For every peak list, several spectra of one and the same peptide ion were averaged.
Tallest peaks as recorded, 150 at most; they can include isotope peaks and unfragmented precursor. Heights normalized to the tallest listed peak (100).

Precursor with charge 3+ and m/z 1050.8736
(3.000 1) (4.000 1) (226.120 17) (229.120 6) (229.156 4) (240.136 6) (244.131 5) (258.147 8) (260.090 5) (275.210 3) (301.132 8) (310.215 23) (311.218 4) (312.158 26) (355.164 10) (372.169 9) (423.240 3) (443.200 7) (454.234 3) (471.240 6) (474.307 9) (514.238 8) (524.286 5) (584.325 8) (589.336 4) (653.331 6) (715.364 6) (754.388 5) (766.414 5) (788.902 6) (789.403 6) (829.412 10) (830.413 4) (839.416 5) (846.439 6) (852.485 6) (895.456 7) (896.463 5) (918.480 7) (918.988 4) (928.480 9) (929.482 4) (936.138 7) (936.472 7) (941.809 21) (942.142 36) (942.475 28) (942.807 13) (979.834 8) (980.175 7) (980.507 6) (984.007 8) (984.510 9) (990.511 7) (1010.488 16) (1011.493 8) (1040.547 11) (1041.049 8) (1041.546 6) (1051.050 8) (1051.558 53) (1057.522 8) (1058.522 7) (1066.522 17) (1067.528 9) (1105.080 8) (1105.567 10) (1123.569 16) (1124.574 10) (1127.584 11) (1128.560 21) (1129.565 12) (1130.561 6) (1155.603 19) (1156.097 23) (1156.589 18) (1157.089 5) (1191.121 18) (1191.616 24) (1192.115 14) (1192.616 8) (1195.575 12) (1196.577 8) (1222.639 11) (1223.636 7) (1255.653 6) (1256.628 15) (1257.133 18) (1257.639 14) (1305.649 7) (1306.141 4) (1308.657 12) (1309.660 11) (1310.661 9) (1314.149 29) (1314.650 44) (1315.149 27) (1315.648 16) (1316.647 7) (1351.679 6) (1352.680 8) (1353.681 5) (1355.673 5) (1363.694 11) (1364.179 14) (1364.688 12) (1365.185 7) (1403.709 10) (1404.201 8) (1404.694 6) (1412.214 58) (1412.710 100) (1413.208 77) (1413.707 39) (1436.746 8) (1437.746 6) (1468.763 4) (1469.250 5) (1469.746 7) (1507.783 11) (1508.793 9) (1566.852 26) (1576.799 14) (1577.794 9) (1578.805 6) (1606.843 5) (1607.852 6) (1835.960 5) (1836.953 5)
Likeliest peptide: LTIPVDMATELMTQVAKLEGYQEDQAKK (prob. 99%)
Chemical formula: C137H228N34O46S2
Matched intensity: 68%
Backbone bonds with an ion: 21 of 27
Peak annotations: 275.210 = y2, 310.215 = b3-H2O, 311.218 = b3-H2O M+1, 312.158 = int(PVD), 443.200 = int(PVDM), 474.307 = y4, 514.238 = int(PVDMA), 589.336 = y5, 754.388 = y13++, 829.412 = y7-NH3, 830.413 = y7-NH3 M+1, 846.439 = y7, 918.480 = y16++, 918.988 = y16++ M+1, 941.809 = y25+++, 942.142 = y25+++ M+1, 942.475 = y25+++ M+2, 942.807 = y25+++ M+3, 984.007 = y17++, 984.510 = y17++ M+1, 1040.547 = y18++, 1041.049 = y18++ M+1, 1041.546 = y18++ M+2, 1066.522 = y9, 1067.528 = y9 M+1, 1105.080 = y19++, 1105.567 = y19++ M+1, 1155.603 = y20++, 1156.097 = y20++ M+1, 1156.589 = y20++ M+2, 1157.089 = y20++ M+3, 1191.121 = y21++, 1191.616 = y21++ M+1, 1192.115 = y21++ M+2, 1192.616 = y21++ M+3, 1195.575 = y10, 1196.577 = y10 M+1, 1256.628 = y22++, 1257.133 = y22++ M+1, 1257.639 = y22++ M+2, 1305.649 = y23-NH3++, 1306.141 = y23-NH3++ M+1, 1308.657 = y11, 1309.660 = y11 M+1, 1310.661 = y11 M+2, 1314.149 = y23++, 1314.650 = y23++ M+1, 1315.149 = y23++ M+2, 1315.648 = y23++ M+3, 1363.694 = y24++, 1364.179 = y24++ M+1, 1364.688 = y24++ M+2, 1365.185 = y24++ M+3, 1403.709 = y25-NH3++, 1404.201 = y25-NH3++ M+1, 1404.694 = y25-NH3++ M+2, 1412.214 = y25++, 1412.710 = y25++ M+1, 1413.208 = y25++ M+2, 1413.707 = y25++ M+3, 1436.746 = y12, 1437.746 = y12 M+1, 1468.763 = y26++, 1469.250 = y26++ M+1, 1469.746 = y26++ M+2, 1507.783 = y13, 1508.793 = y13 M+1, 1606.843 = y14, 1607.852 = y14 M+1, 1835.960 = y16, 1836.953 = y16 M+1

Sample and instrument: Origin (species): Escherichia coli. Spectra were acquired by HCD fragmentation.